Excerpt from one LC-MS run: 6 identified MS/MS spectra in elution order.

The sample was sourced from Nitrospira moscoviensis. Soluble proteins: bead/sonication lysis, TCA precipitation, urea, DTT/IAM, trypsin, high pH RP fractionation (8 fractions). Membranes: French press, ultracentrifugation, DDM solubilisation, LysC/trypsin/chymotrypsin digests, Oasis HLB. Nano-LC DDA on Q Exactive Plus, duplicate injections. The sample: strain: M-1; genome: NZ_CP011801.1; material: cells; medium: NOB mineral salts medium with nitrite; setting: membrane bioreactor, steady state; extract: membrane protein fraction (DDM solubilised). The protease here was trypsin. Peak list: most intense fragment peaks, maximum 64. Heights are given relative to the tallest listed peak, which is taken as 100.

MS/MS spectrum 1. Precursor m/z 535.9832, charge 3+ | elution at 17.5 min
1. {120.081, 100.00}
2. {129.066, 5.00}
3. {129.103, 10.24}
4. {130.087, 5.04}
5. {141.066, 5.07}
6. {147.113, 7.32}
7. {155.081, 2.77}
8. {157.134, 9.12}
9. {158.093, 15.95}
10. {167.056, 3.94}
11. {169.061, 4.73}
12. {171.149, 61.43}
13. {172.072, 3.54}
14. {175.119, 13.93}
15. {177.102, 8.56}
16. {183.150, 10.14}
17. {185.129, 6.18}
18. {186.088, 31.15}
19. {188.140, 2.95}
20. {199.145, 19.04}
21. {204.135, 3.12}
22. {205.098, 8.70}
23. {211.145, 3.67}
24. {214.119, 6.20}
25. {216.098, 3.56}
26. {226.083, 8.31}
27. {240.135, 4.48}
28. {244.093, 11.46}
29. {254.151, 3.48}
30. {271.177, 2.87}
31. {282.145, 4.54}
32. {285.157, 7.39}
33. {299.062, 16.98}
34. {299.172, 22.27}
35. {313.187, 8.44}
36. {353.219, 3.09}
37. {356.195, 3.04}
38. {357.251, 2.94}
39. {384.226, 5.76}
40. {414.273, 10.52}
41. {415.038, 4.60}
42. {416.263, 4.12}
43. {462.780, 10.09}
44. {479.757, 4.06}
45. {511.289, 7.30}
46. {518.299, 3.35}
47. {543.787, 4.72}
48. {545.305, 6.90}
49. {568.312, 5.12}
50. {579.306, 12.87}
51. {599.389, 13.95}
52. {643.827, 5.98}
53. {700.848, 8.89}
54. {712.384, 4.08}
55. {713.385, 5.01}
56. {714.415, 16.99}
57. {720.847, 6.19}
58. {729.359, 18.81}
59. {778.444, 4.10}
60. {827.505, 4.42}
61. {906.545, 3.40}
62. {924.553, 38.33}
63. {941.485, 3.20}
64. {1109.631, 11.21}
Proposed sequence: VVNAIGQPIDGKGPIK (prob. 0.99)
Bond coverage: 11 of 15
Residues whose order the peaks leave open: G6-Q7, G11-K12, P14-I15
Explained peaks:
- y1, 147.113
- y3, 357.251
- y4, 414.273
- y6, 599.389
- y7, 714.415
- y8, 827.505
- y9, 924.553
- y9++, 462.780
- y11, 1109.631
- b2, 199.145
- b3, 313.187
- b4, 384.226
- y1-H2O, 129.103
- y1-NH3, 130.087
- y9-H2O, 906.545
- y10-NH3++, 518.299
- a2, 171.149
- int VNA, 285.157
- int NAI, 299.172
- int NAIG, 356.195
- int PIDGK, 511.289
- int PIDGKG, 568.312

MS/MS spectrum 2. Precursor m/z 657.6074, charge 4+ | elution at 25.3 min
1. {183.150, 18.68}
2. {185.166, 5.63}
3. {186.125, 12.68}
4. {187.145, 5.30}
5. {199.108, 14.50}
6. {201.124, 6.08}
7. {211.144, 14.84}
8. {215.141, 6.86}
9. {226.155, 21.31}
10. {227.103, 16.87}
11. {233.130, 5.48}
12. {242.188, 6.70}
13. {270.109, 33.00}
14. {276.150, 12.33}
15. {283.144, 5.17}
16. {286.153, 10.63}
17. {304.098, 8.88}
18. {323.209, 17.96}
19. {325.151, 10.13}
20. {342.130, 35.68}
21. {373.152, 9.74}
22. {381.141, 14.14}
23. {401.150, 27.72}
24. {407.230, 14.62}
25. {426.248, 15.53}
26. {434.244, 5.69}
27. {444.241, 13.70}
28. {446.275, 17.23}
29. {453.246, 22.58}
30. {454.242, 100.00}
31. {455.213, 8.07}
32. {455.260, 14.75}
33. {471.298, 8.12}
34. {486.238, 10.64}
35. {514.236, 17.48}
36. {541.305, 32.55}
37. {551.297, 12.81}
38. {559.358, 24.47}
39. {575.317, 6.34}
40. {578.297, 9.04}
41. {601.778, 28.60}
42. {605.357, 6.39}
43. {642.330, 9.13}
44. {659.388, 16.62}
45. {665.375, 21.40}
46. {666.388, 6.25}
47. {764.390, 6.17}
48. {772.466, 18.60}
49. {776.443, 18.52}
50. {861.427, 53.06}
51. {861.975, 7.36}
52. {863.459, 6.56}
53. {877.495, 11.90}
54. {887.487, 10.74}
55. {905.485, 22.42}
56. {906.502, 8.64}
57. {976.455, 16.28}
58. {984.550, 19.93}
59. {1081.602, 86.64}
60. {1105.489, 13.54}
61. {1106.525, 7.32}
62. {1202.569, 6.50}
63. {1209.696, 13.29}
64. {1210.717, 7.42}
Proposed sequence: REPAPPKEPGDMIKPPDNVLASLR (prob. 0.99)
Bond coverage: 12 of 23
Residues whose order the peaks leave open: R1-E2, P3-A4, P6-K7, P9-I13, N18-V19, A21-R24
Explained peaks:
- y4, 446.275
- y5, 559.358
- y7, 772.466
- y8, 887.487
- y9, 984.550
- y10, 1081.602
- y10++, 541.305
- y11, 1209.696
- y11++, 605.357
- y16++, 861.975
- b2, 286.153
- b4, 454.242
- b5, 551.297
- b5++, 276.150
- b7, 776.443
- b8, 905.485
- b8++, 453.246
- b8-H2O++, 444.241
- a4, 426.248
- a8, 877.495
- int EP-CO, 199.108
- int SL, 201.124
- int PK, 226.155
- int EP, 227.103
- int IK, 242.188
- int PGD, 270.109
- int GDM, 304.098
- int PPK, 323.209
- int PGDM, 401.150
- int PGDMI, 514.236
- int PGDMIK, 642.330

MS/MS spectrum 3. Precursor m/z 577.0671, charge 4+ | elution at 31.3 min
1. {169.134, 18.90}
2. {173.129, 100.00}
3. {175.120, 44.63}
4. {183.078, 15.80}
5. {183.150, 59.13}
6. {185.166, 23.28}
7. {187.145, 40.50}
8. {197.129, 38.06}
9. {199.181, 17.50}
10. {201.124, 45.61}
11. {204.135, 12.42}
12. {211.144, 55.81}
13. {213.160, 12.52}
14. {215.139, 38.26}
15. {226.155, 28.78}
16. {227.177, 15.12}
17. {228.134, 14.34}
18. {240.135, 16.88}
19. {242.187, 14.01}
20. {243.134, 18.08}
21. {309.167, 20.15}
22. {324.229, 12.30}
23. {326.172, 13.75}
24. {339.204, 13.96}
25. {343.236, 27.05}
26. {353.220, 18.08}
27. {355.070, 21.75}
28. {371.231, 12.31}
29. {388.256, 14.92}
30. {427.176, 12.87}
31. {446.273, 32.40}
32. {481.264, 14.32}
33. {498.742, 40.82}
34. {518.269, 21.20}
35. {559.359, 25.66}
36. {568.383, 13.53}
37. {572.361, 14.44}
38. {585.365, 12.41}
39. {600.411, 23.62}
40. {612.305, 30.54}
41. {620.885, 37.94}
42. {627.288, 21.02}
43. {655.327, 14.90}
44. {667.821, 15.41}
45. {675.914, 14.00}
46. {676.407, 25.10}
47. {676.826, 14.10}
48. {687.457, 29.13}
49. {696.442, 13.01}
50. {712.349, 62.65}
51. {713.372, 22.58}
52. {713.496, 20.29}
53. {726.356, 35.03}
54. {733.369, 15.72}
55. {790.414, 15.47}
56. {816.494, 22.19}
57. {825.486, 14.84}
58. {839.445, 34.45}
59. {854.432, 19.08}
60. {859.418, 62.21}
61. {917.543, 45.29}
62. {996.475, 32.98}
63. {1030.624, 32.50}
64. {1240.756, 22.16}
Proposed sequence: GVVTIKELLEAGVHFGHQTNR (prob. 0.99)
Bond coverage: 10 of 20
Residues whose order the peaks leave open: G1-K6, E7-L8, A11-V13, Q18-N20
Explained peaks:
- y1, 175.120
- y4, 518.269
- y5, 655.327
- y6, 712.349
- y7, 859.418
- y8, 996.475
- y8++, 498.742
- y11++, 612.305
- y12++, 676.826
- y13++, 733.369
- y15++, 854.432
- y12-H2O++, 667.821
- b4-H2O, 339.204
- int AGV, 228.134
- int TIK, 343.236
- int IKE-H2O, 353.220
- int IKE, 371.231
Likely also present: SLSMHAVLVQPLLTEKITGLR [z=4] - b2 201.124, y4 446.273, y5 559.359, b6 627.288, y6 687.457, b7 726.356, y7 816.494, b8 839.445, y8 917.543, y9 1030.624, y11 1240.756

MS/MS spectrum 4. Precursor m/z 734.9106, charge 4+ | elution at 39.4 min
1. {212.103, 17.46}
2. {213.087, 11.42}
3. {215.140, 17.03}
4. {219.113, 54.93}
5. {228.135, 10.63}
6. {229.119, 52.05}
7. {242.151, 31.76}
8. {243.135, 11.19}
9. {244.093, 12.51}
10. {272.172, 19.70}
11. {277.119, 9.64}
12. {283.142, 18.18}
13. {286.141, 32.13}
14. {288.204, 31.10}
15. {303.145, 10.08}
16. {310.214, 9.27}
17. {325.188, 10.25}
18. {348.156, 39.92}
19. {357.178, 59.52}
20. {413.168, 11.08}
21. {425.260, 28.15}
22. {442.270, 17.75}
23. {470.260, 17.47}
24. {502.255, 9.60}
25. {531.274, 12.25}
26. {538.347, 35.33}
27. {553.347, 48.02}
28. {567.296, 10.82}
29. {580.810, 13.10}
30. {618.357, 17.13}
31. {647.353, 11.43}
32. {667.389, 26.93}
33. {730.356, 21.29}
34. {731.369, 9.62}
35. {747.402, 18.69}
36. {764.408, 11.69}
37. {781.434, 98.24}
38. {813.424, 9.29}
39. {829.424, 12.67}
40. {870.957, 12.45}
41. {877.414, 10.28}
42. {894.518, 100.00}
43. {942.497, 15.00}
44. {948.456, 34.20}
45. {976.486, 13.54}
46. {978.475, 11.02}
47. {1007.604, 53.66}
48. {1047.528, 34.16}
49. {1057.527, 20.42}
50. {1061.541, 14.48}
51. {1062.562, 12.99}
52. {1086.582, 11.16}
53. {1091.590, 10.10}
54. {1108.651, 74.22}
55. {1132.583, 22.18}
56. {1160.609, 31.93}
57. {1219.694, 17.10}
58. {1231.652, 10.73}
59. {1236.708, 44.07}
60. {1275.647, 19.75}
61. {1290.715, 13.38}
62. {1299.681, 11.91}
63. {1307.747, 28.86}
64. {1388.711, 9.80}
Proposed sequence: AGLDLVYRPPTDFALAQTLLNELHLR (prob. 0.99)
Bond coverage: 13 of 25
Residues whose order the peaks leave open: A1-L3, V6-L15, L25-R26
Explained peaks:
- y2, 288.204
- y3, 425.260
- y4, 538.347
- y5, 667.389
- y6, 781.434
- y7, 894.518
- y8, 1007.604
- y9, 1108.651
- y10, 1236.708
- y11, 1307.747
- y22++, 1290.715
- b3, 242.151
- b4, 357.178
- b5, 470.260
- y6-NH3, 764.408
- a5, 442.270
- int TL, 215.140
- int FA, 219.113
- int LN, 228.135
- int LD, 229.119
- int EL, 243.135
- int NE, 244.093
- int GLD, 286.141

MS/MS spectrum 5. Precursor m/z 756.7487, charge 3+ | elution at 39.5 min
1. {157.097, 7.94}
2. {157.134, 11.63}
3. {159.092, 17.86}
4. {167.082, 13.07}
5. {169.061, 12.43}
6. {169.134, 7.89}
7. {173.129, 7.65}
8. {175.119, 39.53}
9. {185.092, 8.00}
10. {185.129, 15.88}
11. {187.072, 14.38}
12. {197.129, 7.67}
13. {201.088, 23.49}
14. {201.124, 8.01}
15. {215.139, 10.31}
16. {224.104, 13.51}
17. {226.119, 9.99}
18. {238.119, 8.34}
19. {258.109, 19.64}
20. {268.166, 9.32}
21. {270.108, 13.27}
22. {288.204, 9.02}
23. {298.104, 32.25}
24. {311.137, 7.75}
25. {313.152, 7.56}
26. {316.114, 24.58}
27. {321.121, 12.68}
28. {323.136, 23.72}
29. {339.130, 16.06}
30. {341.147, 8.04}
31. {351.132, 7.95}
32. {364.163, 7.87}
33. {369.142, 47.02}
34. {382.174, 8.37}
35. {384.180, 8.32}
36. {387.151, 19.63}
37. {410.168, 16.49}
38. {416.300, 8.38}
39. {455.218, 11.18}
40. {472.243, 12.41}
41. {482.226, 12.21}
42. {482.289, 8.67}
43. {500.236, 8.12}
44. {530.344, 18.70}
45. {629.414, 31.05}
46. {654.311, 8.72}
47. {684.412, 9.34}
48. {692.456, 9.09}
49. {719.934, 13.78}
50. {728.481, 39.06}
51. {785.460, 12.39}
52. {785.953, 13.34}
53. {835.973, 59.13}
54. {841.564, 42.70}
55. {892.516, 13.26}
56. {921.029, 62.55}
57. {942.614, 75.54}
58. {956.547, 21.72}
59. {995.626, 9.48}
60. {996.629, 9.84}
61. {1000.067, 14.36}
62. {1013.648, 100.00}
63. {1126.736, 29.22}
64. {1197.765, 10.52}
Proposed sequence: DGPSAGITMATAIASALAGIPARR (prob. 0.90)
Bond coverage: 9 of 23
Residues whose order the peaks leave open: D1-P3, T11-R23
Explained peaks:
- y1, 175.119
- y14++, 684.412
- y15++, 719.934
- y16++, 785.460
- y17++, 835.973
- y18++, 892.516
- y19++, 921.029
- y20++, 956.547
- y21++, 1000.067
- b3, 270.108
- y4-NH3, 482.289
- b4-H2O, 339.130
- b5-H2O, 410.168
- int GIP, 268.166
- int GPSA, 313.152

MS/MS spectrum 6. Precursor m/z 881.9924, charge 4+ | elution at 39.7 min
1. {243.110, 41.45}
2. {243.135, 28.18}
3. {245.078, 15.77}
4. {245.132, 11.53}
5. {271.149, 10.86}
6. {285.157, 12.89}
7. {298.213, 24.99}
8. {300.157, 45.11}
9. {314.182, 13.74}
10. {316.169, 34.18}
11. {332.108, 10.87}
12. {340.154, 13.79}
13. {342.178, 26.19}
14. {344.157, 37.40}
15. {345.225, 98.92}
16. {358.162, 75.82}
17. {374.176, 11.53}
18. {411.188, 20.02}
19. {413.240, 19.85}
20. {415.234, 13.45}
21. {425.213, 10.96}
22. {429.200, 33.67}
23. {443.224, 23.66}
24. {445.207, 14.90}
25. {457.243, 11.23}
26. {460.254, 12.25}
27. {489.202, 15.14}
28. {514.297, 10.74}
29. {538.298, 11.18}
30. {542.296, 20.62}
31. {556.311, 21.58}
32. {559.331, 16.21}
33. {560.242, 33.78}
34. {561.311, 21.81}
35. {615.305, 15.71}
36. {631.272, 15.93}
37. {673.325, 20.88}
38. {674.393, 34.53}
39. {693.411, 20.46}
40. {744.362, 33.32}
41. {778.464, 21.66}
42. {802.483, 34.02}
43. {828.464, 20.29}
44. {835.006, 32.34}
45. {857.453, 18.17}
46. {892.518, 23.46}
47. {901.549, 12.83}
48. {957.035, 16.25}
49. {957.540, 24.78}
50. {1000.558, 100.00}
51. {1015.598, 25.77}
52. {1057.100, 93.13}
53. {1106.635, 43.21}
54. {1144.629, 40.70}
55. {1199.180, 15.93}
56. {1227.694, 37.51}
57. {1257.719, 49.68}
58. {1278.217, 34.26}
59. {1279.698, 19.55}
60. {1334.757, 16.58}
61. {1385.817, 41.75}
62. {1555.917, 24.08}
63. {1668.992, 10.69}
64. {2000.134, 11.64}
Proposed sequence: AMLEDIAILTGGQVISEDLGIKLENVKLTDLGR (prob. 0.99)
Bond coverage: 25 of 32
Residues whose order the peaks leave open: A1-L3, G12-Q13, G20-I21, L28-T29, L31-R33
Explained peaks:
- y3, 345.225
- y4, 460.254
- y6, 674.393
- y7, 802.483
- y8, 901.549
- y9, 1015.598
- y10, 1144.629
- y11, 1257.719
- y12, 1385.817
- y12++, 693.411
- y14, 1555.917
- y14++, 778.464
- y15, 1668.992
- y15++, 835.006
- y16++, 892.518
- y17++, 957.035
- y18, 2000.134
- y18++, 1000.558
- y19++, 1057.100
- y20++, 1106.635
- y22++, 1199.180
- y23++, 1227.694
- y24++, 1278.217
- y25++, 1334.757
- b3, 316.169
- b4, 445.207
- b5, 560.242
- b6, 673.325
- b7, 744.362
- b8, 857.453
- y4-NH3, 443.224
- int GGQ, 243.110
- int LE, 243.135
- int ED, 245.078
- int ML, 245.132
- int GQV, 285.157
- int IAI, 298.213
- int DIA, 300.157
- int SED, 332.108
- int LED-H2O, 340.154
- int GGQV, 342.178
- int TGGQ, 344.157
- int LED, 358.162
- int MLE, 374.176
- int DIAI, 413.240
- int EDIA, 429.200
- int MLED, 489.202
- y17++ M+1, 957.540